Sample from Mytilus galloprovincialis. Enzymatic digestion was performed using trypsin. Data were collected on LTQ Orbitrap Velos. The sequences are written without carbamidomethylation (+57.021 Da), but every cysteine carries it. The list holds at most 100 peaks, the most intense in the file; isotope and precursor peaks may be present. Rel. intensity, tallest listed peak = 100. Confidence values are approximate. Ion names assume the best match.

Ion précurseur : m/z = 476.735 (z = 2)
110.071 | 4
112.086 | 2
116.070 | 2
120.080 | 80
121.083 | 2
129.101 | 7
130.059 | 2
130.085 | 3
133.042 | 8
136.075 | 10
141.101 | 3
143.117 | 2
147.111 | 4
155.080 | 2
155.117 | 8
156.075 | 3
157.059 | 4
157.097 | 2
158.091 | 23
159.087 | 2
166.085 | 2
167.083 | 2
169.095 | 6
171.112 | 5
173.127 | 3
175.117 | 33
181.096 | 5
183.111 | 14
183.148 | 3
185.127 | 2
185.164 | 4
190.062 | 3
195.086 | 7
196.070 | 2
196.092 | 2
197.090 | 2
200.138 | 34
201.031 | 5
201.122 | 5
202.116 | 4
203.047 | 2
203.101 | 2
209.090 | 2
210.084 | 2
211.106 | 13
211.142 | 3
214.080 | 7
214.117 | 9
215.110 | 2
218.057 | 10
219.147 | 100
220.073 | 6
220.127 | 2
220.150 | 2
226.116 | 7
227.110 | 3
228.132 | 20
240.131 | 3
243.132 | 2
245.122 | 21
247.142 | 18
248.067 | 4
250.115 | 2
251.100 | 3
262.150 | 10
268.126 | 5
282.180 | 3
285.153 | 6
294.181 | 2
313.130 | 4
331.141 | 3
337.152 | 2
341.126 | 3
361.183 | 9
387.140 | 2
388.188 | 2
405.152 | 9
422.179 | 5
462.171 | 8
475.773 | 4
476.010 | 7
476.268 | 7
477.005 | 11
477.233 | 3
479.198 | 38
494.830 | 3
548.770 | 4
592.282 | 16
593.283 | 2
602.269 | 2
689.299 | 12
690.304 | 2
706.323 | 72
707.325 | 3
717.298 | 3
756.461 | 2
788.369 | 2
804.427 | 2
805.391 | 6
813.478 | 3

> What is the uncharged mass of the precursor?
951.455 Da, from (m/z − 1.00728) × 2.

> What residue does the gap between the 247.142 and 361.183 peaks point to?
Subtraction gives 114.041, which matches the residue mass of asparagine (N) (114.043).

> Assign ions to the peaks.
m/z 175.117: y1
m/z 262.150: y2
m/z 422.179: y3
m/z 479.198: y4
m/z 592.282: y5
m/z 706.323: y6
m/z 805.391: y7
m/z 247.142: b2
m/z 361.183: b3
m/z 158.091: y1-NH3
m/z 245.122: y2-NH3
m/z 405.152: y3-NH3
m/z 462.171: y4-NH3
m/z 689.299: y6-NH3
m/z 788.369: y7-NH3
m/z 219.147: a2
m/z 143.117: int LG-CO
m/z 171.112: int LG
m/z 190.062: int GC-CO
m/z 200.138: int NL-CO
m/z 214.117: int VN
m/z 218.057: int GC
m/z 220.073: int CS-CO
m/z 228.132: int NL
m/z 248.067: int CS
m/z 285.153: int NLG
m/z 331.141: int LGC
m/z 112.086: immonium R-NH3
m/z 120.080: immonium F
m/z 133.042: immonium C(cam)
m/z 121.083: immonium F isotope
m/z 220.150: a2 isotope
m/z 593.283: y5 isotope
m/z 690.304: y6-NH3 isotope
m/z 707.325: y6 isotope

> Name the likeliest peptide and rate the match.
FVNLGCSR
How sure: 99%
Next best: n/a

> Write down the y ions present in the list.
y1, y2, y3, y4, y5, y6 and y7.